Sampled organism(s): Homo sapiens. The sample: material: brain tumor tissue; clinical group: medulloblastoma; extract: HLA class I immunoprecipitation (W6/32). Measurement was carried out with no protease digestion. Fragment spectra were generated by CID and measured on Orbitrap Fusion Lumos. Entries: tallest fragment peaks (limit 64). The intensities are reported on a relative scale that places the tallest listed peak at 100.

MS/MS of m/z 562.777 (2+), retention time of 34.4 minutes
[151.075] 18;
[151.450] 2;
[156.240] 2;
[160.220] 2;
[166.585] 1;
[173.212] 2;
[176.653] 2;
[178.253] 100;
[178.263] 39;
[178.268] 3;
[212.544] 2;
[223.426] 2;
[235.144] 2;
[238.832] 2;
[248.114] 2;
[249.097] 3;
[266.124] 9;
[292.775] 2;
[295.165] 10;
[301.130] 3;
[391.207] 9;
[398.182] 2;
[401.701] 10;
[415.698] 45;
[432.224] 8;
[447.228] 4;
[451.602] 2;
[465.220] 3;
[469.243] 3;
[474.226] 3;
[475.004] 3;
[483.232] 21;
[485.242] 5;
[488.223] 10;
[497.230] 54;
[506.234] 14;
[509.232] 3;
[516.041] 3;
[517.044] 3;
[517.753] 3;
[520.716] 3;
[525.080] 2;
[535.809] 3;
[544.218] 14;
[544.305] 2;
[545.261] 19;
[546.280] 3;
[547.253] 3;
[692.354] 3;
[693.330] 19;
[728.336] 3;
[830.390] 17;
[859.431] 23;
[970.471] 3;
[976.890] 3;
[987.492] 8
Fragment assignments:
| m/z | ion |
|---|---|
| 248.114 | b2-H2O |
| 249.097 | b2-NH3 |
| 266.124 | b2 |
| 295.165 | y2 |
| 301.130 | HY internal |
| 415.698 | b7++ |
| 432.224 | y3 |
| 465.220 | b4 |
| 485.242 | y8-H2O++ |
| 488.223 | b8-H2O++ |
| 497.230 | b8++ |
| 547.253 | y4 |
| 693.330 | b6 |
| 830.390 | b7 |
| 859.431 | y7 |
| 970.471 | y8-NH3 |
| 987.492 | y8 |
Proposed peptide: HQAQIDHYL (prob. 99%)
Elemental formula: C50H73N15O15
Theoretical neutral mass: 1123.5411 Da
Protein: Reticulon-4 (RTN4, Q9NQC3)
Residues: 1158-1166
Measured neutral mass: 1123.539 Da
Order taken from the database: A3-Q4